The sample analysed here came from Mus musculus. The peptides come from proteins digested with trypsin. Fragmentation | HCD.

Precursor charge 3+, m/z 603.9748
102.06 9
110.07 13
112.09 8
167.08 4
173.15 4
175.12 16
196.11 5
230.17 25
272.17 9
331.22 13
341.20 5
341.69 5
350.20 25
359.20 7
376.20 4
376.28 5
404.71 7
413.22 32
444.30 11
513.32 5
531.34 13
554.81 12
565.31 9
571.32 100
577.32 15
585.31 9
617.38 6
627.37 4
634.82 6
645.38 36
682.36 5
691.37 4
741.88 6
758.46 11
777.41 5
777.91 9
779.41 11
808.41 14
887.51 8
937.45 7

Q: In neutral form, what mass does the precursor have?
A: In daltons, 1808.903, from (m/z − 1.00728) × 3.

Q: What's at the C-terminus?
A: Arginine, i.e. R.

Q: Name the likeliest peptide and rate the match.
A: (+229.16)-TISNLEGS(+79.97)PSRSPR - very strong, 99%

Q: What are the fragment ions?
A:
m/z 102.06: Imm-E
m/z 112.09: Imm-R-17
m/z 175.12: y1
m/z 230.17: tag ion
m/z 272.17: y2
m/z 331.22: b1
m/z 341.20: y3-18
m/z 341.69: y6-17(2+)
m/z 350.20: y6(2+)
m/z 359.20: y3
m/z 413.22: y8-98(2+)
m/z 444.30: b2
m/z 513.32: b3-18
m/z 531.34: b3
m/z 571.32: precursor-98(3+)
m/z 585.31: y5-17
m/z 617.38: a4
m/z 627.37: b4-18
m/z 634.82: y12-98(2+)
m/z 645.38: b4
m/z 682.36: y6-17
m/z 691.37: y13-98(2+)
m/z 758.46: b5
m/z 887.51: b6

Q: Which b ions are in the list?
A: b1, b2, b3, b4, b5 and b6.

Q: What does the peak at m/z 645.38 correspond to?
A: What appears at m/z 645.38 is b4, namely the first 4 residues (TISN), charge 1+.

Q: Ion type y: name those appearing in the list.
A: y1, y2, y3 and y6.